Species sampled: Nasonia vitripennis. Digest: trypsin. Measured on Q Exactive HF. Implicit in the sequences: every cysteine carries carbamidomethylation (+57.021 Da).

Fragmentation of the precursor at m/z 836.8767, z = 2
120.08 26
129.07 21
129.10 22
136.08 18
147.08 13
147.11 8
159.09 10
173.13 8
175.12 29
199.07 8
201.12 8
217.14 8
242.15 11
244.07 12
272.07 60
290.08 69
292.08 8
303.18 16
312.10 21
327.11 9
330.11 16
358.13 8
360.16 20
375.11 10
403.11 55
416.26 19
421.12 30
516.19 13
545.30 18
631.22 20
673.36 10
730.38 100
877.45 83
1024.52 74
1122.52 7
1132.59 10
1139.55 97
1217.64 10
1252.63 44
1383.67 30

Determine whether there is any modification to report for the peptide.
Nope.

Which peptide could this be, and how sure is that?
  ECMLDFFGQELQR - near certain

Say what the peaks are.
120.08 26 imm. F
129.07 21 unassigned
129.10 22 unassigned
136.08 18 unassigned
147.08 13 unassigned
147.11 8 unassigned
159.09 10 unassigned
173.13 8 unassigned
175.12 29 y1
199.07 8 unassigned
201.12 8 unassigned
217.14 8 unassigned
242.15 11 internal LQ
244.07 12 unassigned
272.07 60 b2-H2O
290.08 69 b2
292.08 8 internal CM
303.18 16 y2
312.10 21 unassigned
327.11 9 unassigned
330.11 16 unassigned
358.13 8 unassigned
360.16 20 internal MLD
375.11 10 unassigned
403.11 55 b3-H2O
416.26 19 y3
421.12 30 b3
516.19 13 b4-H2O
545.30 18 y4
631.22 20 b5-H2O
673.36 10 y5
730.38 100 y6
877.45 83 y7
1024.52 74 y8
1122.52 7 y9-NH3
1132.59 10 unassigned
1139.55 97 y9
1217.64 10 unassigned
1252.63 44 y10
1383.67 30 y11